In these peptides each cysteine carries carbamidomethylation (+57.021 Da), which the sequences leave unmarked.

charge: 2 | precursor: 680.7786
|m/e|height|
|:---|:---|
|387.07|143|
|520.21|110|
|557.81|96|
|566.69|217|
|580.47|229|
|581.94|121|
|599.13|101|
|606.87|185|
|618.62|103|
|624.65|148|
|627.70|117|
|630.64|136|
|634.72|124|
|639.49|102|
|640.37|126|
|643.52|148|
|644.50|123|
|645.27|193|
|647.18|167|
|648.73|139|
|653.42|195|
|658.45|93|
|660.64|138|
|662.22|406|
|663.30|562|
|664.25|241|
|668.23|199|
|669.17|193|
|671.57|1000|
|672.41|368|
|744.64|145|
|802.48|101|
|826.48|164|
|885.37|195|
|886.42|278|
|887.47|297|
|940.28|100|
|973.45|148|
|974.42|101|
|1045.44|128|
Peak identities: 520.21 -> y4, 885.37 -> y7 +SDY, 1045.44 -> y8 +C, 566.69 -> y9++ +S, 940.28 -> b8, 671.57 -> precursor-H2O++
Best match: LDSCSDYVMDR
Probability correct: 99%
Molecular formula: C54H85N15O22S2
Calculated mass: 1359.5435 Da
Backbone bonds with an ion: 5 of 10
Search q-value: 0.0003
Observed mass: 1359.543 Da
Residues the ladder does not order: L1-D2, S5-Y7, M9-R11

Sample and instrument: Only two runs are present: one labelled as a control and one labelled 'PDSSalt', probably a salt treatment or a different sample type. Digestion was done with trypsin. Ion dissociation was performed by CID. Expect fragment mass errors of up to 0.5 m/z.